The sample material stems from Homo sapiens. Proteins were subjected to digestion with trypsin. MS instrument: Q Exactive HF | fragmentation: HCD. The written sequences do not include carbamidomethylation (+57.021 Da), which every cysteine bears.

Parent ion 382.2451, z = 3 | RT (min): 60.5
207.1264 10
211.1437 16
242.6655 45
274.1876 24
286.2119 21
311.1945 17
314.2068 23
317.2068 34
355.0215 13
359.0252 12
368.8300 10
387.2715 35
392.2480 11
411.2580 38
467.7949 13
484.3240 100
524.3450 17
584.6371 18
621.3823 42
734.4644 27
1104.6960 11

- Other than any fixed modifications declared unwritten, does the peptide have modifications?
  Yes. The peptide carries the following: lactylation on K3.

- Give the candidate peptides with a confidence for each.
  PLK(lac)IHPLVR [fairly high, 90%]

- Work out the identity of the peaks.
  {"211.1437": "b(2)", "242.6655": "y(4)²⁺", "274.1876": "y(2)", "286.2119": "int. LK(lac)-CO", "311.1945": "y(5)²⁺", "314.2068": "int. LK(lac)", "387.2715": "y(3)", "411.2580": "b(3)", "467.7949": "y(7)²⁺", "484.3240": "y(4)", "524.3450": "b(4)", "621.3823": "y(5)", "734.4644": "y(6)"}